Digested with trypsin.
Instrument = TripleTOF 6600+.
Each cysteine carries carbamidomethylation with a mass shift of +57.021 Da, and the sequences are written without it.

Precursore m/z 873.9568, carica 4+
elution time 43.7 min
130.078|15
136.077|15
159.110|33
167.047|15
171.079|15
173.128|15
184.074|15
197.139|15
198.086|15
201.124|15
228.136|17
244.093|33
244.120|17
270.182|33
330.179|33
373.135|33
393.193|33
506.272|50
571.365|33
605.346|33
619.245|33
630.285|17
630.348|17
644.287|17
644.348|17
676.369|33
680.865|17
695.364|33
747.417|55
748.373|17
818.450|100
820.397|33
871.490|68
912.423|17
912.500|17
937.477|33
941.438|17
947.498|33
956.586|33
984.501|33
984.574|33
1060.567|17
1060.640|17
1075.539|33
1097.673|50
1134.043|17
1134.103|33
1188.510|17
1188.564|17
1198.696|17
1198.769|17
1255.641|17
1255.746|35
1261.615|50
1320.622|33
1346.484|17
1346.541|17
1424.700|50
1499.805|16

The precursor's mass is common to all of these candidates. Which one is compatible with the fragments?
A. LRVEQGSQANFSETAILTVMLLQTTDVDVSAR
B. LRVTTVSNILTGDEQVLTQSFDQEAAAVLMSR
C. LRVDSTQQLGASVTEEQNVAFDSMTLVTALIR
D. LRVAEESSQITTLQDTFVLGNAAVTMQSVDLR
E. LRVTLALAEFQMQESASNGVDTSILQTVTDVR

Candidate B: LRVTTVSNILTGDEQVLTQSFDQEAAAVLMSR.

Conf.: confident
Interpreted peaks: 393.193 is y3 +MSR | 506.272 is y4 +L | 605.346 is y5 +V | 676.369 is y6 +A | 747.417 is y7 +A | 818.450 is y8 +A | 947.498 is y9 +E | 1075.539 is y10 +Q | 1424.700 is y13 +SFD | 571.365 is b5 | 871.490 is b8 +VSN | 984.574 is b9 +I | 1097.673 is b10 +L | 1198.696 is b11 +T | 1255.746 is b12 +G | 1499.805 is b14 +DE | 330.179 is y6-NH3²⁺ | 1320.622 is y12-NH3 | 956.586 is a9 | 173.128 is internal-VT-CO | 201.124 is internal-VT | 228.136 is internal-NI | 244.093 is internal-DQ | 373.135 is internal-DEQ